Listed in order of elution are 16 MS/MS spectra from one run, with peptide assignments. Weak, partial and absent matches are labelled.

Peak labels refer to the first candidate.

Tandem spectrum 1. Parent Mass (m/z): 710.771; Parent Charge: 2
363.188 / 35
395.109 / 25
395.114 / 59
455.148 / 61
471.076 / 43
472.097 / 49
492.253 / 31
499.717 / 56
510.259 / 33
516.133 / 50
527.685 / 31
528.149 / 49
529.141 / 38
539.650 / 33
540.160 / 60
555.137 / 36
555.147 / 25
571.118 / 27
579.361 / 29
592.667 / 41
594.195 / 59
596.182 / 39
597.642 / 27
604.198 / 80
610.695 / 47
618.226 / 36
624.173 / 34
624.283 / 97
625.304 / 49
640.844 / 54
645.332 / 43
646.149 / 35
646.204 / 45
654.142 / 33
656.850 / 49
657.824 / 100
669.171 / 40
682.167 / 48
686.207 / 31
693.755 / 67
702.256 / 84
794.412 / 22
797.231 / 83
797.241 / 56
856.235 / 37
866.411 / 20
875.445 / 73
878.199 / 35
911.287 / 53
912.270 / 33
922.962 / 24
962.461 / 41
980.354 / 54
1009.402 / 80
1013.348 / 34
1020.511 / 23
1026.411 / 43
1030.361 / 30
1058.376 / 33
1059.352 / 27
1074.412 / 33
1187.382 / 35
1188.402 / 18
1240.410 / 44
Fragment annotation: nothing assigned
Potential peptides: unassigned

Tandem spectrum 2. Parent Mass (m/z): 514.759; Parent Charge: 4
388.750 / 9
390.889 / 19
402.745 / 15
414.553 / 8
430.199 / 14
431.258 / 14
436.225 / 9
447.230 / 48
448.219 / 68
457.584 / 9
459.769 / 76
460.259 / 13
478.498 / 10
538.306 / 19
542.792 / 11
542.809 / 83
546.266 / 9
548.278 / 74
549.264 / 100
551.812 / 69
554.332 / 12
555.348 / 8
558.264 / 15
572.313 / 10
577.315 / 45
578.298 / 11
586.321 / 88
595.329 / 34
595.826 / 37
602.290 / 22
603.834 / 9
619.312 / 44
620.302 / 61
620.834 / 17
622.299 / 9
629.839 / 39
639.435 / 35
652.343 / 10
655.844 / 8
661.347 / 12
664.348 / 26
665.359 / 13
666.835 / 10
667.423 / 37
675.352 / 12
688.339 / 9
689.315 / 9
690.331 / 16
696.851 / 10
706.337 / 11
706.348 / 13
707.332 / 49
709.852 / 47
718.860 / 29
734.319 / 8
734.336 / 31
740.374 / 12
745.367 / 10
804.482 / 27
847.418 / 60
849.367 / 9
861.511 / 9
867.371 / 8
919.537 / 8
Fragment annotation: y5 549.264, b12-H2O 2+ 586.321, b11-H2O 2+ 542.809, b9 2+ 459.769, b11 2+ 551.812, y4 448.219, y6 620.302, y7 707.332, b14-H2O 2+ 709.852, b6 667.423, b12 2+ M+1 595.826, a6 639.435, b12 2+ 595.329, b14 2+ 718.860, b7 804.482, y6-H2O 602.290, b7 2+ 402.745, y4-H2O 430.199, b8 2+ 431.258, b5 554.332, b13 2+ 675.352, b15-H2O 2+ 745.367, b13-NH3 2+ 666.835, y7-H2O 689.315, y8-H2O 849.367, b8 861.511, y8 867.371
Potential peptides:
#1 RVLGQLHGGPSSC(+57.02)SATGTN(+0.98)R, probability 50%
#2 RVLGQLHGGPSSC(+57.02)SATGTNR at M+1, probability 45%
A deamidated peptide is hard to tell from a heavier isotope of the unmodified one.

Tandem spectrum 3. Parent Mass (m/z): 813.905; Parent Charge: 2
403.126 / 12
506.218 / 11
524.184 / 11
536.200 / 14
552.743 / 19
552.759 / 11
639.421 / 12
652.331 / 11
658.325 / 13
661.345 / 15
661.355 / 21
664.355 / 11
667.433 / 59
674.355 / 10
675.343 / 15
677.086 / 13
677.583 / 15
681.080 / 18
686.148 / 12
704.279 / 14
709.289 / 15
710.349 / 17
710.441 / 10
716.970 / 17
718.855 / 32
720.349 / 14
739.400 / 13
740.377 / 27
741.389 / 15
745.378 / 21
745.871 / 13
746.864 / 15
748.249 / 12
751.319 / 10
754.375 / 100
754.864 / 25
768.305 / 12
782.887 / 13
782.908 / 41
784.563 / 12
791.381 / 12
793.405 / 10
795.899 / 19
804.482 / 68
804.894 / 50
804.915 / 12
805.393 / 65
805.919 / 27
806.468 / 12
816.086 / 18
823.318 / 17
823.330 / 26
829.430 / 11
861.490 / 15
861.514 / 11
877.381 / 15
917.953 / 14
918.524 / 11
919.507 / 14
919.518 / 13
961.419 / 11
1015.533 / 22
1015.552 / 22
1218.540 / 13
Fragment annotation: b15 2+ 754.375, b7 804.482, p-NH3 2+ 805.393, b6 667.433, p-H2O 2+ 804.894, b14 2+ 718.855, y9 823.330, b15-H2O 2+ 745.378, b14-NH3 2+ 710.349, y7 709.289, b13 2+ 675.343, b15-NH3 2+ 745.871, b9 918.524, b8 861.514
Potential peptides:
#1 RVLGQLHGGPSSC(+57.02)SAT, probability 80%

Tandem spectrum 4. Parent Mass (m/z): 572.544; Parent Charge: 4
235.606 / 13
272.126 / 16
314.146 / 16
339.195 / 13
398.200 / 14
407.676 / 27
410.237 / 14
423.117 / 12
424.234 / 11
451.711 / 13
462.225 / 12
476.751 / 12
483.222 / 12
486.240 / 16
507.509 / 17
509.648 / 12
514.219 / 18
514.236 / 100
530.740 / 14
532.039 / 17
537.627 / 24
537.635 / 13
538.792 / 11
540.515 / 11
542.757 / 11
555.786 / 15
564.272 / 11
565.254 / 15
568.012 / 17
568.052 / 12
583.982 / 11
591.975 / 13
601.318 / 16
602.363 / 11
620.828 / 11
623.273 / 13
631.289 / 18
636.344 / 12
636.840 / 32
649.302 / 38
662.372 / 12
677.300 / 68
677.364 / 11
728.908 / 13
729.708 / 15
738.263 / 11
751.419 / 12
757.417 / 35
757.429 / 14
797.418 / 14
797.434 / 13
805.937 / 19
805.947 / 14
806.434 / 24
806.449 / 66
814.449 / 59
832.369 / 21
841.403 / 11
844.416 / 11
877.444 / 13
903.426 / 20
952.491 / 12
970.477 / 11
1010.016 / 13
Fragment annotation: b4 514.236, b5 677.300, y7 814.449, a5 649.302, y14 2+ 757.417, y11 2+ 636.840, b7-NH3 2+ 407.676, y15 3+ 537.627, y15 2+ M+1 806.434, y15 2+ 805.937, a4 486.240, y10 2+ 601.318, y7-NH3 797.418, int PGAIA 410.237, y13 2+ 728.908, b8 2+ 451.711, y15-NH3 2+ 797.434, y16 3+ 591.975, p-H2O 4+ 568.052, y5 602.363
Potential peptides:
#1 RDQNYPGAIAIHHPN(+0.98)VAEKR, probability 85%
Molecular formula: C99H155N33O30
Theoretical neutral mass: 2286.1618 Da
Stretches of unproven order: R1-N4, I11-H13, P14-N15, V16-R20

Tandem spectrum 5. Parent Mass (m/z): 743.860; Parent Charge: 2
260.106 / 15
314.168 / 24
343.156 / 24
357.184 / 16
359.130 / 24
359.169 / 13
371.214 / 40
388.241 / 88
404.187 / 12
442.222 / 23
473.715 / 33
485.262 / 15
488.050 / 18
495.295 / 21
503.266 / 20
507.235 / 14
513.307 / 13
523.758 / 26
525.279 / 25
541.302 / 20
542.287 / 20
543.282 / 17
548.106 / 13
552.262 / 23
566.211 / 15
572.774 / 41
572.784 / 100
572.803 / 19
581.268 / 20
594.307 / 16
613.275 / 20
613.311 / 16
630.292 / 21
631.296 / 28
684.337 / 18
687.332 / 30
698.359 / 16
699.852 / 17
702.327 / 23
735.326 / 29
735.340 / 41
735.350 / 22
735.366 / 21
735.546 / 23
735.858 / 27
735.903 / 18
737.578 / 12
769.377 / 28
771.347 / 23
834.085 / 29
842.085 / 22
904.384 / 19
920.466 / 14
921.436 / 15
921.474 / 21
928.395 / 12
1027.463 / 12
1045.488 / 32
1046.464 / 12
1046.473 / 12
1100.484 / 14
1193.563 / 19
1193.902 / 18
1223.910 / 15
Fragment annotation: y10 2+ 572.784, y3 388.241, p-NH3 2+ 735.340, y3-NH3 371.214, y8 2+ 473.715, y9 1045.488, int DVV 314.168, b3 343.156, b4 442.222, y11 2+ 630.292, y5-H2O 542.287, y4 503.266, b5 541.302, y4-H2O 485.262, y8-H2O 928.395, y9-H2O 1027.463
Potential peptides:
#1 NIDVVC(+57.02)PEGDGRR, probability 99%
Molecular formula: C59H99N21O22S
Theoretical neutral mass: 1485.6994 Da
Stretches of unproven order: N1-I2, C6-G9, G11-R13

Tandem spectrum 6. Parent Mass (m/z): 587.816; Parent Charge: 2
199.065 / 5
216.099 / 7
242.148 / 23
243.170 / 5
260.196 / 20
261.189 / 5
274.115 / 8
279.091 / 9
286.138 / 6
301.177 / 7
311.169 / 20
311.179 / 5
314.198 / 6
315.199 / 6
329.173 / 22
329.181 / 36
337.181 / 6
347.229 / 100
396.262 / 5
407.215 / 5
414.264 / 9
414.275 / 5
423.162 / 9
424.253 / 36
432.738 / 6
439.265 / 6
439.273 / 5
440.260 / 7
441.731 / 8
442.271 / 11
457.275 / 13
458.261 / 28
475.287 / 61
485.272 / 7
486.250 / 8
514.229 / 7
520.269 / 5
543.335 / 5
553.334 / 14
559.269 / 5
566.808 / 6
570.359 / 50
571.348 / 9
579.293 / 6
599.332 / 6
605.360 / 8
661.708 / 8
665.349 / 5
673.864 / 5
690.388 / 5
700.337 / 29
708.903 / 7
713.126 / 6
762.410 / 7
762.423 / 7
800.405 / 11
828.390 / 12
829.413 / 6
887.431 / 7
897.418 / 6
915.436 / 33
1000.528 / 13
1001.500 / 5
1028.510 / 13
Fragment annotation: nothing assigned
Potential peptides: none found

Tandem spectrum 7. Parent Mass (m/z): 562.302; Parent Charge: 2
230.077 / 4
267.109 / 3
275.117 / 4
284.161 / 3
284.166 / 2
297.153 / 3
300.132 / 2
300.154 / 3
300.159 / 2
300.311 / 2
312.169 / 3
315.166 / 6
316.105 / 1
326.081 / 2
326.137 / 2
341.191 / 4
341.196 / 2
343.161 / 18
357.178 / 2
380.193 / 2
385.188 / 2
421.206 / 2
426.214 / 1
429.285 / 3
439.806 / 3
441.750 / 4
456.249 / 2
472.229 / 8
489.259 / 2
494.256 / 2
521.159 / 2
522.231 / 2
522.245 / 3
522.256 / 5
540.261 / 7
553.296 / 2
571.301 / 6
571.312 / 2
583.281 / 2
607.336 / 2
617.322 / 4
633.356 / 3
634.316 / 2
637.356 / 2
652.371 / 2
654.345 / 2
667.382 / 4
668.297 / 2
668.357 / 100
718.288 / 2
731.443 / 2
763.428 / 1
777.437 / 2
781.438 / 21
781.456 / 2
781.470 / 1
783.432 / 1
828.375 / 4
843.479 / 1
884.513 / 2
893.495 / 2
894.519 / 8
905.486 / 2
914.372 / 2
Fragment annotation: y6 668.357, y7 781.438, b3 343.161, y8 894.519, y4 472.229, a3 315.166, y5 571.301, b2 230.077, y3 341.191, int PVMGH 522.245, b6 652.371, b4 456.249, b5 553.296, int PVMG 385.188
Potential peptides:
#1 (+43.01)-GEIIPVMGHK, probability 85%
Molecular formula: C49H82N14O14S
Theoretical neutral mass: 1122.5856 Da
Stretches of unproven order: G1-E2, G8-K10

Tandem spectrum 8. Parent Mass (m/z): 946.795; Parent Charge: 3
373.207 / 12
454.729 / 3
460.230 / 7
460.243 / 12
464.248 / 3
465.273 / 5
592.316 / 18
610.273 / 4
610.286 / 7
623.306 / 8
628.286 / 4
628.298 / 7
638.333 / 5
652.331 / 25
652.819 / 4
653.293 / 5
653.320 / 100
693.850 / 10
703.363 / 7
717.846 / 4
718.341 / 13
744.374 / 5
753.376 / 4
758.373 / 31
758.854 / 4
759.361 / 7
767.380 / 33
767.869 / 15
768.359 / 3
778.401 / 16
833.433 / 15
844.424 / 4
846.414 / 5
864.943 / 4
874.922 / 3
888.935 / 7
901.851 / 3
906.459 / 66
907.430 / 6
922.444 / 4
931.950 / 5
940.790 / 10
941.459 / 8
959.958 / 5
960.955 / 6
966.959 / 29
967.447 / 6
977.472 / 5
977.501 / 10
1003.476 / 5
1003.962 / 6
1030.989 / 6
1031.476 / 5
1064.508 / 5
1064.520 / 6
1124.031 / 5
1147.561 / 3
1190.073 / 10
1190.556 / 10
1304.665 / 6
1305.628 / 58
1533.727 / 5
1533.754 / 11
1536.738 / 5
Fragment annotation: nothing assigned
Potential peptides: unidentified

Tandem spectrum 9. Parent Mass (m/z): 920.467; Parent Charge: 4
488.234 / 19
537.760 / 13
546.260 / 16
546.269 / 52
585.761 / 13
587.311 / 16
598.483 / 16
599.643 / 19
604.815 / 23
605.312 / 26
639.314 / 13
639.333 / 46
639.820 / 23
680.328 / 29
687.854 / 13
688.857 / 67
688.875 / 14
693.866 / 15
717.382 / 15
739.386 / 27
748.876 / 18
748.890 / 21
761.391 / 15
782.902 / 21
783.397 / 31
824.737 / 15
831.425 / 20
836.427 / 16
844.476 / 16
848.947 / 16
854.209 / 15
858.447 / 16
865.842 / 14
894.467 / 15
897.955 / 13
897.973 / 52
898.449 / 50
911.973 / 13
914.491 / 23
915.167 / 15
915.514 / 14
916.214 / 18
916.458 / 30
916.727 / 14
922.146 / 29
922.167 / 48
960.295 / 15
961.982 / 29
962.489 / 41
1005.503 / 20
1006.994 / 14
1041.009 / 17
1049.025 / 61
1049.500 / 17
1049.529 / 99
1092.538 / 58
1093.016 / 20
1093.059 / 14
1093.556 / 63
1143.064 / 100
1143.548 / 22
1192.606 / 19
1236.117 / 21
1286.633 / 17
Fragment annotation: y22 2+ 1143.064, y20 2+ M+1 1049.529, y10-NH3 1093.556, y20 2+ 1049.025, y21 2+ 1092.538, y18 2+ M+1 962.489, p-NH3 4+ M+1 916.458, y18 2+ 961.982, y24 2+ 1236.117, y19 2+ 1005.503, y23 2+ 1192.606, p-NH3 4+ 916.214, b8 836.427, y13-H2O 2+ 688.875, y17 2+ 897.955
Potential peptides:
#1 QSSGLYSLSSVVSVTSSSQPVTCNVAHPATNTKVDK, probability 90%
Molecular formula: C155H256N44O57S
Theoretical neutral mass: 3677.8207 Da
Stretches of unproven order: Q1-L8, S9-V12, P20-K36

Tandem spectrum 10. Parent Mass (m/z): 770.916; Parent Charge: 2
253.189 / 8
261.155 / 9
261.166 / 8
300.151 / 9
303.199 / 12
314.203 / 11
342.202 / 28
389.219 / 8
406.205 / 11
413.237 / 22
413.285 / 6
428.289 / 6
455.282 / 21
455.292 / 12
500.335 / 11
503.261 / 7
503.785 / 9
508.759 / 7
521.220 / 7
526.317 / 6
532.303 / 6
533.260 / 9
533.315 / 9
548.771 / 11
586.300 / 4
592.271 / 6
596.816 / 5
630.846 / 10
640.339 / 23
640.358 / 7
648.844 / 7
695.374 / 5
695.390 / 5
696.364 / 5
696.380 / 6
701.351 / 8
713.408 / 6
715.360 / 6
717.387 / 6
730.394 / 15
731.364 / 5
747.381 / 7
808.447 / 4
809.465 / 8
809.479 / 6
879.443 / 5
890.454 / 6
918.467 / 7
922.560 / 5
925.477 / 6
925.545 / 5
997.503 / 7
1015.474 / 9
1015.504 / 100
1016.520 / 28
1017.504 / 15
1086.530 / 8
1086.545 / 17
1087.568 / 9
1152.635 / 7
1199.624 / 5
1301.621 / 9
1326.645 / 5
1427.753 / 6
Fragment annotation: y3 303.199, b2 261.155, b3 389.219, b4 503.261, y6 532.303, y13 2+ 696.380, b6 731.364, y7 695.374, y8 808.447
Potential peptides:
#1 FLQNDIIYAASGVK at M+2, probability 90%
Molecular formula: C71H111N17O21
Theoretical neutral mass: 1537.8140 Da
Stretches of unproven order: D5-I6, A9-S11, G12-K14

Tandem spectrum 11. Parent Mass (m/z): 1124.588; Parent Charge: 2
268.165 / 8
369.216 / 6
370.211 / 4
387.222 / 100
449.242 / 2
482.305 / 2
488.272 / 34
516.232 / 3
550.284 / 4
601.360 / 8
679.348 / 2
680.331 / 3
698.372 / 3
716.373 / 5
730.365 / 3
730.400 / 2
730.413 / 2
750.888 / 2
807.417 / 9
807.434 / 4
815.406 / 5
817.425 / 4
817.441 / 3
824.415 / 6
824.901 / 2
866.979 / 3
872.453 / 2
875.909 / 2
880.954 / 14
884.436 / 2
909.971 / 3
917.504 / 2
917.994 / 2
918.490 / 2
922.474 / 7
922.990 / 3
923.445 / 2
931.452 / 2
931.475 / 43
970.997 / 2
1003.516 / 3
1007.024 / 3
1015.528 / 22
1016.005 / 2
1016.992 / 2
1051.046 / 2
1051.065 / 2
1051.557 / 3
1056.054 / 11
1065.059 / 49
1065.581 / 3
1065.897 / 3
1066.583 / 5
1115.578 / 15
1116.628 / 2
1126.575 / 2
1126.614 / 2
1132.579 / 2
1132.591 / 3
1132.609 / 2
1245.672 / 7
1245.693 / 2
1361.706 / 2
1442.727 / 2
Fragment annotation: y4 387.222, b20 2+ 1065.059, b17 2+ 931.475, y5 488.272, b19 2+ 1015.528, p-H2O 2+ 1115.578, b16 2+ 880.954, b20-H2O 2+ 1056.054, b7 807.417, y6 601.360, int PAV 268.165, b11 1245.672, b17-H2O 2+ 922.474, b15 2+ 824.415, y4-H2O 369.216, b13 2+ 716.373, b15-H2O 2+ 815.406, b5 550.284, y8 817.425, b19-NH3 2+ 1007.024, b10 1132.591, b14-H2O 2+ 750.888, b16-NH3 2+ 872.453, y7 730.400, b4 449.242, b18-H2O 2+ 970.997
Potential peptides:
#1 TFTVTEKPEVIDASELTPAVT, probability 99%
Molecular formula: C100H162N22O36
Theoretical neutral mass: 2247.1522 Da
Stretches of unproven order: T1-V4, E6-K7, P8-V10, D12-A13, P18-A19

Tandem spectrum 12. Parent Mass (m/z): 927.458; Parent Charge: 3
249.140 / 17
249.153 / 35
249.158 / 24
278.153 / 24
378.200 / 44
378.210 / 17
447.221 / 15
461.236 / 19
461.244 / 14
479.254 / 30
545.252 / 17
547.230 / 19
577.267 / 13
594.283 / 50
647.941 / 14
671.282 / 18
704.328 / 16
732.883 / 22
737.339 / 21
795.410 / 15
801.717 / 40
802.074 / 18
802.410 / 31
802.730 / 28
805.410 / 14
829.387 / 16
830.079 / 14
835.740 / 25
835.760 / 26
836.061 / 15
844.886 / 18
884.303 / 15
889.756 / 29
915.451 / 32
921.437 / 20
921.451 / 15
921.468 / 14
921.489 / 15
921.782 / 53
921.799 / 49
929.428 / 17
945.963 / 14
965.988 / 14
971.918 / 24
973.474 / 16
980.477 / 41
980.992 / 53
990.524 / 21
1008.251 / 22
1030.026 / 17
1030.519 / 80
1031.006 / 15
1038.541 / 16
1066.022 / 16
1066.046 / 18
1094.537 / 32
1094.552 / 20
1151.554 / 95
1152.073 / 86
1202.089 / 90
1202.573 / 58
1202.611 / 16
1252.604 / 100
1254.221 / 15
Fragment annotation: y23 2+ 1252.604, y21 2+ 1151.554, y22 2+ 1202.089, y18 2+ 1030.519, y17 2+ 980.992, p-NH3 3+ 921.782, b3 378.200, y20 2+ 1094.537, b8-H2O 802.410, b4 479.254, a2 249.158, y13 2+ 732.883, b4-H2O 461.236, y19 2+ 1066.022, b7-NH3 704.328, p-H2O 3+ 921.451
Potential peptides:
#1 IYTTNGAVADYFSTYGVLDVSN(+0.98)PRR, probability 45%

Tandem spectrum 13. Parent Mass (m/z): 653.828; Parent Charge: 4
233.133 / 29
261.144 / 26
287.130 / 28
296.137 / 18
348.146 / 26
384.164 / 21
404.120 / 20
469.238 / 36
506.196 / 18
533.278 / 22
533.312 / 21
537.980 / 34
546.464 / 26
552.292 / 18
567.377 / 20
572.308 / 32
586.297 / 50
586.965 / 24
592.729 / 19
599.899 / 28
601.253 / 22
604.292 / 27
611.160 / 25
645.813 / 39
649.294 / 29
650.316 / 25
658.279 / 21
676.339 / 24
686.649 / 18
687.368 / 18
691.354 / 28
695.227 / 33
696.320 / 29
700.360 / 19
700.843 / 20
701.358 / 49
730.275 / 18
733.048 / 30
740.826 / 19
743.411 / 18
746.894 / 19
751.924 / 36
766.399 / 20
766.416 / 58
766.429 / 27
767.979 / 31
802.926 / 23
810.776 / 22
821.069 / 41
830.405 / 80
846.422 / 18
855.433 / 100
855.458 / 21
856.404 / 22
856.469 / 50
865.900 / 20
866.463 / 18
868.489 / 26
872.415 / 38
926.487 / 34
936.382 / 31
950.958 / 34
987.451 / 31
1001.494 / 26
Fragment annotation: nothing assigned
Potential peptides: unknown

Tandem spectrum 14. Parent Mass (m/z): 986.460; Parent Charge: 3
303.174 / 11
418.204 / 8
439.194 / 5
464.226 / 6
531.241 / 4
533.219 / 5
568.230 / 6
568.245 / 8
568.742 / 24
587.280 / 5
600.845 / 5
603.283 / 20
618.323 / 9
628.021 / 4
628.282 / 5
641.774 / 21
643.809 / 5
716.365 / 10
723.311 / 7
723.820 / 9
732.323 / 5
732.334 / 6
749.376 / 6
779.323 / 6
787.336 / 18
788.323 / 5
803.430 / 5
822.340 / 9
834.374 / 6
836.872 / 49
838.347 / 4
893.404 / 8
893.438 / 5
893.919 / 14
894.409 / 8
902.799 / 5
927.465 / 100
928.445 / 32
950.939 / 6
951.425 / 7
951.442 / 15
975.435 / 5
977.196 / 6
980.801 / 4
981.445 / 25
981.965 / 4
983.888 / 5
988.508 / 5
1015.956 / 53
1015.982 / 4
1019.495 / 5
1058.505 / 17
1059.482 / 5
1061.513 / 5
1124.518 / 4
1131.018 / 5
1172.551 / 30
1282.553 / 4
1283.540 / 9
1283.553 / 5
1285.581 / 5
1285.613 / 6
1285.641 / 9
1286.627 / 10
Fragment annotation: nothing assigned
Potential peptides: none found

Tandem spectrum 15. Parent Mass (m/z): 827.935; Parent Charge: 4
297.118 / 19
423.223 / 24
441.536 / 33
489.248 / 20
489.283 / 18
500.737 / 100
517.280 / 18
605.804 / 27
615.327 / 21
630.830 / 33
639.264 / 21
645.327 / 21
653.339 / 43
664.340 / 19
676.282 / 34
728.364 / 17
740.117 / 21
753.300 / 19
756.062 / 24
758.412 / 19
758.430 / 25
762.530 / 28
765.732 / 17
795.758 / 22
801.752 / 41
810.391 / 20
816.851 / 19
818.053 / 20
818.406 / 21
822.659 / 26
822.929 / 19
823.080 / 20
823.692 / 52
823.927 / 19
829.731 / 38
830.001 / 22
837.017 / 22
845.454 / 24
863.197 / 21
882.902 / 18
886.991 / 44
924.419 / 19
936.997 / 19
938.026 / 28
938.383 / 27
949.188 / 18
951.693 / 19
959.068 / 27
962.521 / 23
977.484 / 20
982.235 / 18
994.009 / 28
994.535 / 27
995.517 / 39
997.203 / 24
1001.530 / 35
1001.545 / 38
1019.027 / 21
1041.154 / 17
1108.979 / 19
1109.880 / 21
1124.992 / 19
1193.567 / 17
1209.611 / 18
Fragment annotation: nothing assigned
Potential peptides: unidentified

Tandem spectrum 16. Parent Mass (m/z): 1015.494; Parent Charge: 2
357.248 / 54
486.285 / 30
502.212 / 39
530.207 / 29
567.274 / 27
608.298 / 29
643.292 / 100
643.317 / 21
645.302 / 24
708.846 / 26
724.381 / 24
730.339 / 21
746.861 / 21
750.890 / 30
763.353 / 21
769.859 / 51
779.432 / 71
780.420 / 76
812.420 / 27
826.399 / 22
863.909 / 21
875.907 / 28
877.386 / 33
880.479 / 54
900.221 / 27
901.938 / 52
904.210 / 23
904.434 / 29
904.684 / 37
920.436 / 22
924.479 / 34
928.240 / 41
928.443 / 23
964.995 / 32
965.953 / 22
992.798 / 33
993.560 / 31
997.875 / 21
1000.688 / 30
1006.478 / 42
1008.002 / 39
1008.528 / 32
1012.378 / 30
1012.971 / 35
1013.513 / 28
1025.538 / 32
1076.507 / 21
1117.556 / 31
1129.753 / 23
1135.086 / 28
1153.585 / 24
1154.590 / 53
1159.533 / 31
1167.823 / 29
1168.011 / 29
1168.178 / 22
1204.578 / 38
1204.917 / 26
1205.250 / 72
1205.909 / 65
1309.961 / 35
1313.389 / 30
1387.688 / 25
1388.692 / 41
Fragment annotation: b6 643.292, y6 780.420, y3 357.248, p-H2O 2+ 1006.478, y12 M+1 1388.692, a5 502.212, y8 924.479, b8 877.386, y9 1025.538, y4 486.285, y13 2+ 750.890, b5 530.207, y12 1387.688, y10 1153.585, y17 2+ 965.953
Potential peptides:
#1 VEN(+0.98)GEISFQTGSFFEIPK, probability 95%
Molecular formula: C93H136N20O31
Theoretical neutral mass: 2028.9680 Da
Stretches of unproven order: E2-E5, S7-F8, G11-S12, I16-K18

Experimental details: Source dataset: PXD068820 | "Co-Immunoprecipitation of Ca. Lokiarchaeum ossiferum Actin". organism=Candidatus Lokiarchaeum ossiferum. Sample conditions: material: formaldehyde-crosslinked cell lysate; treatment: anti-Lokiactin antibody pull-down; extract: immunoprecipitation, on-bead digest. The proteins were cleaved with trypsin. Mass spectrometer used: timsTOF HT.